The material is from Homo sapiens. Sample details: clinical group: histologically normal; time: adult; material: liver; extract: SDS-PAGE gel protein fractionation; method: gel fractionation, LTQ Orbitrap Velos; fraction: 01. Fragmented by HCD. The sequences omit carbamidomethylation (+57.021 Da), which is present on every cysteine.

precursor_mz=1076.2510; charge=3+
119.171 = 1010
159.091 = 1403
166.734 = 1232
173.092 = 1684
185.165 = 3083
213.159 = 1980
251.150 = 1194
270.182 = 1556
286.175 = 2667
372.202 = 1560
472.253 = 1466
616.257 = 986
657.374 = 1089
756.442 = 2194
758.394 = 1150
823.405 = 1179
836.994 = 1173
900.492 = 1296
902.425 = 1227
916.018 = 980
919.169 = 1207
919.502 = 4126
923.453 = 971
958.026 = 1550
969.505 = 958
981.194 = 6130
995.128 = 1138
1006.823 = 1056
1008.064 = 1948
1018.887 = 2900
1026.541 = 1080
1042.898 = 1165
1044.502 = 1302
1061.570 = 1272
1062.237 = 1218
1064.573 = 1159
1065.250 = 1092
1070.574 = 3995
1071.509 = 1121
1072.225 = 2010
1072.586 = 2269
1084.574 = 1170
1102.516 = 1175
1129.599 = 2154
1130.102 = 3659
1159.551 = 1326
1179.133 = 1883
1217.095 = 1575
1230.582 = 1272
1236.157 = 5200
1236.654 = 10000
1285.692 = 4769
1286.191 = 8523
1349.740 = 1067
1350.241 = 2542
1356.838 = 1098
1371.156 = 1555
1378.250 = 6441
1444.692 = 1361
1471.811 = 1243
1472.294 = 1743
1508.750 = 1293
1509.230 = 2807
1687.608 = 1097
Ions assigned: 958.026: y17++ | 1129.599: y20++ +DEV | 1179.133: y21++ +V | 1236.157: y22++ +N | 1285.692: y23++ +V | 1349.740: y24++ +K | 1378.250: y25++ +G | 981.194: y26+++ +W | 1018.887: y27+++ +L | 173.092: b2+ +TA | 286.175: b3+ +L | 472.253: b4+ +W | 657.374: b6+ +GK | 756.442: b7+ +V | 1084.574: b10+ +NVD | 1070.574: precursor-NH3+++ | 372.202: int(WGK) | 159.091: immonium W | 1130.102: y20++ M+1 | 1236.654: y22++ M+1 | 1286.191: y23++ M+1 | 1350.241: y24++ M+1
Possible sequences:
* TALWGKVNVDEVGGEALGRLLVVYPWTQR, fairly confident, 90%
Modifications: none
Formula: C148H232N40O41
Calculated mass: 3225.7299 Da
Matched intensity: 55%
Cleavages seen: 10 of 28
Source protein: Hemoglobin subunit beta (HBB, P68871)
Position in protein: 13-41
Protein's organism: Homo sapiens